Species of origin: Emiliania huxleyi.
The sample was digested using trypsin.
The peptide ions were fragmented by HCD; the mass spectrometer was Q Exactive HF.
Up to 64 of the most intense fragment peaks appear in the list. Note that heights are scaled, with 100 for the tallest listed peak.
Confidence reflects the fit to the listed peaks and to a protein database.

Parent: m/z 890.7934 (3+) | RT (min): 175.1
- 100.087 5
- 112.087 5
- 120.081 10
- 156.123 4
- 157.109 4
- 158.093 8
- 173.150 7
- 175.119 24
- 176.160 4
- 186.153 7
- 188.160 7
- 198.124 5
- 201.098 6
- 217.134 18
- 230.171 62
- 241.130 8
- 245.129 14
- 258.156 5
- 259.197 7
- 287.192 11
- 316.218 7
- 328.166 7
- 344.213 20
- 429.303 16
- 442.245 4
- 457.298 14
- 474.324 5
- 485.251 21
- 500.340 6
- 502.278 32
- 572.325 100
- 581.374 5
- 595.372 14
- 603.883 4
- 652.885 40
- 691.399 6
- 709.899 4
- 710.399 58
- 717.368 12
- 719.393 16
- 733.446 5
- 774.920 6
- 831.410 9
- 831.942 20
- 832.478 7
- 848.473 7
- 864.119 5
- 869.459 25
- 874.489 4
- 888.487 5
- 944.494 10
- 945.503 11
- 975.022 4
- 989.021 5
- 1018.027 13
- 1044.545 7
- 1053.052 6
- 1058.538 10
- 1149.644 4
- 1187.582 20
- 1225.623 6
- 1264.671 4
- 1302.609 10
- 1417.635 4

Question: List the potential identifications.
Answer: [+229.1629]-GGLDFLK[+229.1629]DDENINSQPFM[+15.9949]R
Conf.: very strong, 99%
Other candidates: nothing close

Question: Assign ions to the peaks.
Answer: y1 175.119, b1 287.192, b2 344.213, b3 457.298, b4 572.325, b5 719.393, b6 832.478, b7++ 595.372, b8++ 652.885, b9++ 710.399, b10++ 774.920, b11++ 831.942, b12++ 888.487, b13++ 945.503, b14++ 989.021, b15++ 1053.052, y1-H2O 157.109, y1-NH3 158.093, y2-CH4SO 258.156, y4-CH4SO 502.278, y6-CH4SO 717.368, y7-CH4SO 831.410, y8-CH4SO 944.494, y9-CH4SO 1058.538, y10-CH4SO 1187.582, y11-CH4SO 1302.609, y12-CH4SO 1417.635, b15-NH3++ 1044.545, a1 259.197, a2 316.218, a3 429.303, a5 691.399, precursor-CH4SO+++ 869.459, int PF-CO 217.134, int PF 245.129, int DFLK[+229.1629] 733.446, imm. R-NH3 112.087, imm. F 120.081, cleaved tag 230.171

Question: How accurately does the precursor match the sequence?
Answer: That is an error of +2.2 ppm, since the calculated m/z is 890.7914.